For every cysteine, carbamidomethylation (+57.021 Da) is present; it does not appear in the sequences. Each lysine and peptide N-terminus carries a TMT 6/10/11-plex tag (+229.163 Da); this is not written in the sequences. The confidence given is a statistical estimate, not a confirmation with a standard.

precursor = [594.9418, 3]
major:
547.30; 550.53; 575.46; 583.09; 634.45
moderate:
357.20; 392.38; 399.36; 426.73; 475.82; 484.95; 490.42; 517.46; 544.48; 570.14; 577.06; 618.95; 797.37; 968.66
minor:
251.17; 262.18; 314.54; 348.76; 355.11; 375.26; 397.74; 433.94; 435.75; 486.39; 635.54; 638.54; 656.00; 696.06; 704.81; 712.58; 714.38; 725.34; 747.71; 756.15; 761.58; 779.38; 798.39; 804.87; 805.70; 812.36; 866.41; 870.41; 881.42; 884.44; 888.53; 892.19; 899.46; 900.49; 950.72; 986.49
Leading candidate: QLS[+79.9663]SSSSYSGDISR
Chance of being right: 0.75
Other candidates: QLSS[+79.9663]SSSYSGDISR [0.20]
Protein: Multidrug resistance-associated protein 1 (ABCC1, P33527)
Protein's organism: Homo sapiens
Neutral mass: 1781.804 Da
Matched peaks, assuming the first: 575.46: b8++, 634.45: y6+, 547.30: y5+, 570.14: b9-H3PO4++, 618.95: b9++, 797.37: y7+, 484.95: b7-H2O++, 357.20: y3-H2O+, 490.42: y4+, 399.36: y7++, 761.58: b12++, 884.44: y8+, 635.54: y6+ iso1, 812.36: b5+, 486.39: y9++, 262.18: y2+, 899.46: b6+, 375.26: y3+, 881.42: b6-H2O+, 986.49: b7+, 712.58: b12-H3PO4++, 804.87: b13++, 779.38: y7-H2O+, 798.39: y7+ iso1, 714.38: b5-H3PO4+, 888.53: b7-H3PO4+, 900.49: b6+ iso1, 725.34: b4+

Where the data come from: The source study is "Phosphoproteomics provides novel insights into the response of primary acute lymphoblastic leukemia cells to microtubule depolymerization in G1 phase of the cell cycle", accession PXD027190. Organism(s): Homo sapiens. Sample conditions: strain: ALL-5 primary acute lymphoblastic leukemia cells; material: cells (G1 phase, elutriated); health: acute lymphoblastic leukemia; medium: Iscove's Modified Dulbecco's Medium with supplements; extract: phosphopeptide enriched (TiO2 and Fe-NTA). The proteins had been digested by trypsin. The experiment used Orbitrap Fusion Lumos as its mass spectrometer. Fragments were measured at unit resolution, so match them within 0.5 m/z.